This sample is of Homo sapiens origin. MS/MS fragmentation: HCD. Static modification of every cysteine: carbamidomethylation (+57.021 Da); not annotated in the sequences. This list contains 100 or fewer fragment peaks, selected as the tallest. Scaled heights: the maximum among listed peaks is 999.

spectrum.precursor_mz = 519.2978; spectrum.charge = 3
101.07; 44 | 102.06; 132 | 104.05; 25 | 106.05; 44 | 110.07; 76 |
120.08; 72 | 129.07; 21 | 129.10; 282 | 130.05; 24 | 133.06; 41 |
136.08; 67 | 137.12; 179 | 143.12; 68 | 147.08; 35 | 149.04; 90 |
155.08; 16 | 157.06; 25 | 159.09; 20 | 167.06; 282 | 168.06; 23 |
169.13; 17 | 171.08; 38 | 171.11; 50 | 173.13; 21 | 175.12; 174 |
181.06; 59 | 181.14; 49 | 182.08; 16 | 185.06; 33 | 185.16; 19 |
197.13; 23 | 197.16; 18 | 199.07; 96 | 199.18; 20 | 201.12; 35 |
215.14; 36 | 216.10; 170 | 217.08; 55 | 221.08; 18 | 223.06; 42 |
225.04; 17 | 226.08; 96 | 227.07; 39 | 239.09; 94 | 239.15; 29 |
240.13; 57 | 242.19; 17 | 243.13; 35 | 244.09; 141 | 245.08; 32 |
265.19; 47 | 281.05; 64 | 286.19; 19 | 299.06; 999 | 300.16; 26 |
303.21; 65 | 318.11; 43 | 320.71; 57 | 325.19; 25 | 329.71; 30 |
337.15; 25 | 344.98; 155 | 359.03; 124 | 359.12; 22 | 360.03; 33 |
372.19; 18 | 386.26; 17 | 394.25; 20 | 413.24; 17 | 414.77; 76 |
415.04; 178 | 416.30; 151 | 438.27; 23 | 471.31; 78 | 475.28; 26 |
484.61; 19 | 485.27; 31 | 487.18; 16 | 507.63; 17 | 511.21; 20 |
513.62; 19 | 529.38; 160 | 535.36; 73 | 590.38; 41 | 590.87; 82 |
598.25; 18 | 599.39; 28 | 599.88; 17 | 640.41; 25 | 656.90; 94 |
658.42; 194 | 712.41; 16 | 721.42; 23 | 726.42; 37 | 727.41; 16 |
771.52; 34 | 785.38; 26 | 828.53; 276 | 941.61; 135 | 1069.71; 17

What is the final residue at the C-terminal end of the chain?
Arginine (R)

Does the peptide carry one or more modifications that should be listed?
Nope.

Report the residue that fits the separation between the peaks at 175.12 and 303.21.
Gap: 128.09 | Match: lysine (K) | Residue mass: 128.09

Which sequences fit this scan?
#1 NEDQKIGIEIIKR	secure, 99%

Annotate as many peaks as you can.
101.07 immonium Q, 102.06 immonium E, 175.12 y1, 216.10 a2, 226.08 b2-H2O, 227.07 b2-NH3, 244.09 b2, 265.19 y4++, 286.19 y2-NH3, 300.16 internal-GIE, 303.21 y2, 320.71 y5-H2O++, 329.71 y5++, 359.12 b3, 372.19 internal-DQK, 386.26 y6++, 413.24 internal-IGIE, 414.77 y7++, 416.30 y3, 438.27 y11+++, 471.31 y8++, 485.27 internal-DQKI, 487.18 b4, 513.62 p-NH3+++, 529.38 y4, 535.36 y9++, 590.38 y10-H2O++, 590.87 y10-NH3++, 598.25 b5-NH3, 599.39 y10++, 640.41 y5-H2O, 656.90 y11++, 658.42 y5, 712.41 y12-H2O++, 721.42 y12++, 785.38 b7, 828.53 y7, 941.61 y8, 1069.71 y9